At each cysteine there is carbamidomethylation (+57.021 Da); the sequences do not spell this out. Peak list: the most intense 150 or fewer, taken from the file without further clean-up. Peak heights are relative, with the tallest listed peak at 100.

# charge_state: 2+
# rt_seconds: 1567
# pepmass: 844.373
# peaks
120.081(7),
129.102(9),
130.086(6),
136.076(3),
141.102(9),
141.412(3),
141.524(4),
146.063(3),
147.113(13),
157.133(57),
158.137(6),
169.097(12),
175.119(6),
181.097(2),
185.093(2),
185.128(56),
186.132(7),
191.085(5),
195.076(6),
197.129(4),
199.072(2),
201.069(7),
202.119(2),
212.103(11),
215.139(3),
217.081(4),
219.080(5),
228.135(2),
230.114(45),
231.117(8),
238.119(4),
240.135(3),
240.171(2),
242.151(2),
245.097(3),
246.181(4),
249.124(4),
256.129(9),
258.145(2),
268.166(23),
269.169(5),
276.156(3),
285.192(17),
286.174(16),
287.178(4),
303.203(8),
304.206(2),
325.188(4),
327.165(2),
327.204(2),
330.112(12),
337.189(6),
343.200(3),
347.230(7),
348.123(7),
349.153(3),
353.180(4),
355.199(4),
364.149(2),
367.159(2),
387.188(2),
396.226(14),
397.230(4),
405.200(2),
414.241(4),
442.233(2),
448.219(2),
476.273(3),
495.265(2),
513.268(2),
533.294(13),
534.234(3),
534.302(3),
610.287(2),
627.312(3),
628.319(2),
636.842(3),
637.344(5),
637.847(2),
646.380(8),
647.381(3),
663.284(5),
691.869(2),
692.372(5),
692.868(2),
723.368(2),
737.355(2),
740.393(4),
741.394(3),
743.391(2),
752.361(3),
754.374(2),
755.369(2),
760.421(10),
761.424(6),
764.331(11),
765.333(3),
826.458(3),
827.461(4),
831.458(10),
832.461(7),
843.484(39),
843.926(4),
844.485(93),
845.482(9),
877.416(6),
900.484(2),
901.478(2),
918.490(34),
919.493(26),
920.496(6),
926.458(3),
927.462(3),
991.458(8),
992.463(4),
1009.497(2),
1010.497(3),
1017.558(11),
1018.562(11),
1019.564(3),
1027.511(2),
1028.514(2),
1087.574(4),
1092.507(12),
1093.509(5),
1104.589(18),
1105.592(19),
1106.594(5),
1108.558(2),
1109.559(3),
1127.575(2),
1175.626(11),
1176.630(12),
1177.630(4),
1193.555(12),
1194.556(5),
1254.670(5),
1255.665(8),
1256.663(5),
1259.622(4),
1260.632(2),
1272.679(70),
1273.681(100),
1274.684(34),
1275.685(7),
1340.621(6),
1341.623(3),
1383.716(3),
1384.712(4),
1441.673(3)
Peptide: MSEFTTNLTEEEEK
Posterior probability: 0.90
Modifications: none; Molecular formula: C70H110N16O30S; Theoretical neutral mass: 1686.7294 Da; Protein match: Myosin-9 (MYH9, P14105); Protein positions: 1001-1014; Protein's organism: Gallus gallus; Order taken from the database: M1-S2
Fragment assignments: 120.08: Imm-F, 129.10: y1-H2O, 130.09: y1-NH3, 147.11: y1, 191.09: a2, 201.07: b2-H2O, 219.08: b2, 258.15: y2-H2O, 276.16: y2, 330.11: b3-H2O, 348.12: b3, 387.19: y3-H2O, 405.20: y3, 663.28: y5, 764.33: y6, 765.33: y6 isotope, 877.42: y7, 991.46: y8, 992.46: y8 isotope, 1092.51: y9, 1093.51: y9 isotope, 1193.56: y10, 1194.56: y10 isotope, 1340.62: y11, 1341.62: y11 isotope

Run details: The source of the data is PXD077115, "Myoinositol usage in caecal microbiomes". The sample was prepared from Gallus gallus. Sample details: material: enrichment culture cell pellet from caecal digesta; treatment: 13C-labelled myo-inositol, 1 mM; dose: 1 mM; time: 8 hour incubation; medium: anaerobic minimal medium, 39 °C. Enzyme: trypsin. Mass spectrometer Q Exactive HF, fragmentation HCD.